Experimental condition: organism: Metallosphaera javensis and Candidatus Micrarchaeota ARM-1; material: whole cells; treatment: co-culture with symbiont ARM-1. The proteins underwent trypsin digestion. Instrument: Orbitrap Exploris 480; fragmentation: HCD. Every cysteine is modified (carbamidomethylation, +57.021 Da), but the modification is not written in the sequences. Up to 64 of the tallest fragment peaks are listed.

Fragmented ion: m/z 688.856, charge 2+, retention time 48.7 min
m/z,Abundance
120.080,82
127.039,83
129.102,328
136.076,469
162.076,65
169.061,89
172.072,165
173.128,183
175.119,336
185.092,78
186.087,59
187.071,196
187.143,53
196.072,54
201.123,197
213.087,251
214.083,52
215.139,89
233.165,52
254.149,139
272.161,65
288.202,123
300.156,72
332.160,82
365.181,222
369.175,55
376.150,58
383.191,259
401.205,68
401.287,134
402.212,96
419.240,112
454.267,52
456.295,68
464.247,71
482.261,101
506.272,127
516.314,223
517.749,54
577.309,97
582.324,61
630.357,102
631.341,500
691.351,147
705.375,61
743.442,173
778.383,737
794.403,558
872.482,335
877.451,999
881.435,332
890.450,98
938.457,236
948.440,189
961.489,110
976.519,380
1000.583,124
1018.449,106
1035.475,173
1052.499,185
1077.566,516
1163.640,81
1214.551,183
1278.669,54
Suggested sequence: EGITVVSNASPFR
ID confidence: 90%
Runners-up: none
PTMs: none
Formula: C60H97N17O20
Calculated monoisotopic mass: 1375.7096 Da
Bonds covered: 10 of 12
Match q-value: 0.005
Residues the ladder does not order: E1-G2, P11-F12
Peak labels:
175.12 → y1 +R
419.24 → y3 +PF
506.27 → y4 +S
577.31 → y5 +A
691.35 → y6 +N
778.38 → y7 +S
877.45 → y8 +V
976.52 → y9 +V
1077.57 → y10 +T
187.07 → b2 +EG
300.16 → b3 +I
401.21 → b4 +T
402.21 → y3-NH3
169.06 → b2-H2O
383.19 → b4-H2O
482.26 → b5-H2O
272.16 → a3
332.16 → int SPF
120.08 → F immonium